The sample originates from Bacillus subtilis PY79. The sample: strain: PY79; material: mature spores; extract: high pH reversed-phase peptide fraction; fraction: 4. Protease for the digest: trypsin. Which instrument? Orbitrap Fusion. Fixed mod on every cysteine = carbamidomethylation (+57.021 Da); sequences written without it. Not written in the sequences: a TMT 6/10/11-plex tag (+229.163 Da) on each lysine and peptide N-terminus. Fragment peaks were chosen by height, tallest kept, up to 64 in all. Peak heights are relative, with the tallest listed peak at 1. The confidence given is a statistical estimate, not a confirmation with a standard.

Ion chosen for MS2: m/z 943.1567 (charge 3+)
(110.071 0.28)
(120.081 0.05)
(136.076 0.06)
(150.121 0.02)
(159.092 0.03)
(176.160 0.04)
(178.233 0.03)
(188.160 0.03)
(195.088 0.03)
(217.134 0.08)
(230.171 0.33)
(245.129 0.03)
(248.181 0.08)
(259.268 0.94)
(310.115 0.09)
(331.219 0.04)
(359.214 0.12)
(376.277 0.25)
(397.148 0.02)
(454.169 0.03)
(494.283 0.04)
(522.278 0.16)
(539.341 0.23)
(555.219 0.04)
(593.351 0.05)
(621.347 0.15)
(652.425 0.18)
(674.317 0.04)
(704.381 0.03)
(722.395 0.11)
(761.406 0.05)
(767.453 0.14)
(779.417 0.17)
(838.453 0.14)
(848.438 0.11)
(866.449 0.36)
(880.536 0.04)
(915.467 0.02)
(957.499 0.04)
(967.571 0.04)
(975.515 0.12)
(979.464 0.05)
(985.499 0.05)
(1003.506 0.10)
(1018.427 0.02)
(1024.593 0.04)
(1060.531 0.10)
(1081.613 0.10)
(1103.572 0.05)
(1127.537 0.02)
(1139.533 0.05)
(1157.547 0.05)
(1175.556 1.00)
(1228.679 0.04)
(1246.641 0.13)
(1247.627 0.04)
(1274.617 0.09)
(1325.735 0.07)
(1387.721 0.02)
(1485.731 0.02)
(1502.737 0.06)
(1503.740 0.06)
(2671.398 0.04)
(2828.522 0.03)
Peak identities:
ion	m/z
y1 +K	376.277
y2 +Y	539.341
y3 +I	652.425
y4 +D	767.453
y5 +I	880.536
y6 +S	967.571
y7 +G	1024.593
y8 +G	1081.613
y9 +F	1228.679
y10 +P	1325.735
b1 +E	359.214
b2 +Y	522.278
b3 +V	621.347
b4 +T	722.395
b5 +G	779.417
b6 +S	866.449
b7 +H	1003.506
b8 +G	1060.531
b9 +D	1175.556
b10 +V	1274.617
b11 +L	1387.721
b12 +D	1502.737
b4-18	704.381
b5-18	761.406
b6-18	848.438
b7-18	985.499
b9-18	1157.547
a1	331.219
a2	494.283
a3	593.351
a6	838.453
a7	975.515
internal HG	195.088
internal PF-28	217.134
internal PF	245.129
internal HGD	310.115
internal SHGD	397.148
immonium H	110.071
immonium F	120.081
immonium Y	136.076
cleaved tag	230.171
b12+i	1503.740
Peptide matches:
1) EYVTGSHGDVLDPFGGSIDIYK 0.50
2) EYVTGSHGDVIDPFGGSIDIYK 0.50
Measured neutral mass: 2826.448 Da